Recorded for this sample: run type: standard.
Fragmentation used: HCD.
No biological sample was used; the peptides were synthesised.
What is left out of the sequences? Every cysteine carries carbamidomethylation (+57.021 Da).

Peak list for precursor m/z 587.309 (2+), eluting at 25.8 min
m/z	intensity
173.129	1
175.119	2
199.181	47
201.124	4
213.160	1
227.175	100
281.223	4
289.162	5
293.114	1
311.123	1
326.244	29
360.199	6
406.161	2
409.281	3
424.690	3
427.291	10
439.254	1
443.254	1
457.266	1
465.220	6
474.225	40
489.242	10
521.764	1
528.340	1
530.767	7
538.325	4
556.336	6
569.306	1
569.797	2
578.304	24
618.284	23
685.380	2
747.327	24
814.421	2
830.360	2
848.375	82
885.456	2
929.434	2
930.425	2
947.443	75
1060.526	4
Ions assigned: internal VT-CO at 173.129; y1 at 175.119; a2 at 199.181; internal VT at 201.124; internal LV at 213.160; b2 at 227.175; y2 at 289.162; b3 at 326.244; y3 at 360.199; b4-H2O at 409.281; y7^2 at 424.690; b4 at 427.291; internal LVTE at 443.254; y8-H2O^2 at 465.220; y8^2 at 474.225; y4 at 489.242; y9-H2O^2 at 521.764; a5 at 528.340; y9^2 at 530.767; b5-H2O at 538.325; b5 at 556.336; p-H2O^2 at 578.304; y5 at 618.284; b6 at 685.380; y6 at 747.327; b7 at 814.421; y7-H2O at 830.360; y7 at 848.375; b8 at 885.456; y8-H2O at 929.434; y8-NH3 at 930.425; y8 at 947.443; y9 at 1060.526
Plausible peptides:
#1 LLVTEEEANR (prob. 99%)
Mods: none
Calculated monoisotopic mass: 1172.6037 Da
Backbone bonds with an ion: 9 of 9
Measured neutral mass: 1172.603 Da